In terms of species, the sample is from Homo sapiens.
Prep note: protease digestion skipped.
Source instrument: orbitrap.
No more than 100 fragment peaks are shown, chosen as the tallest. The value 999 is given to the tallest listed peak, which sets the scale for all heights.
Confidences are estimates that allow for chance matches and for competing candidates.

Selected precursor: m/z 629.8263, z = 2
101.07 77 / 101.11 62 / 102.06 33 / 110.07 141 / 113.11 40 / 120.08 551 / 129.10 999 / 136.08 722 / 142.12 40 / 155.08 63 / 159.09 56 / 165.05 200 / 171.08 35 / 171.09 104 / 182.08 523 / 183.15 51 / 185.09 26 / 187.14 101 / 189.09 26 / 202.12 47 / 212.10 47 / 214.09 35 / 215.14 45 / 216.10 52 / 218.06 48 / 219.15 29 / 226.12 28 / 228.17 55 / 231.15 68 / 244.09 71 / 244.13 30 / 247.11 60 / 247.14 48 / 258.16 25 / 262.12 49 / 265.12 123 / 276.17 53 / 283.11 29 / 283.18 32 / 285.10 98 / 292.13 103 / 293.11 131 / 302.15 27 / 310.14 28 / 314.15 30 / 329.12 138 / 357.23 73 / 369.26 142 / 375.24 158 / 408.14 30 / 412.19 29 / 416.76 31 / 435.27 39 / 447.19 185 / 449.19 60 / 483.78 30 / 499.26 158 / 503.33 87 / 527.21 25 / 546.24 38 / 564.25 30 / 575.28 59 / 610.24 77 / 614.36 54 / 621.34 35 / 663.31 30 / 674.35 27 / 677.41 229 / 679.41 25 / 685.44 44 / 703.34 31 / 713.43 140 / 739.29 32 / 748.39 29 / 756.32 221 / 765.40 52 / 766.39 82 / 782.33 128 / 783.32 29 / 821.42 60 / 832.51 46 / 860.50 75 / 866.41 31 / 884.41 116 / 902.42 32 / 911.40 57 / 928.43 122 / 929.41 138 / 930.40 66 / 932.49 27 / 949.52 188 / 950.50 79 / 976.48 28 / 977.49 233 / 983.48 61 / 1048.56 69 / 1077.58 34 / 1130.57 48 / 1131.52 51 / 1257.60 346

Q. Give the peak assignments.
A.
m/z 182.08: y1 +Y
m/z 310.14: y2 +Q
m/z 756.32: y6
m/z 884.41: y7 +K
m/z 983.48: y8 +V
m/z 276.17: b2 +KF
m/z 375.24: b3 +V
m/z 503.33: b4 +K
m/z 949.52: b8
m/z 1077.58: b9 +Q
m/z 292.13: y2-H2O
m/z 293.11: y2-NH3
m/z 408.14: y3-NH3
m/z 739.29: y6-NH3
m/z 866.41: y7-H2O
m/z 258.16: b2-H2O
m/z 357.23: b3-H2O
m/z 932.49: b8-NH3
m/z 101.11: a1
m/z 447.19: int. PSFD
m/z 101.07: imm. Q
m/z 120.08: imm. F
m/z 136.08: imm. Y

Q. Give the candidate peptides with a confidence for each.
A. KFVKPSFDQY, probability 99%

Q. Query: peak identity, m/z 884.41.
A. Ion y7 is the peak at m/z 884.41: the last 7 residues (KPSFDQY), charge 1+.

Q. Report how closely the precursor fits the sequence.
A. The calculated m/z is 629.8270, so the error is -1.1 ppm.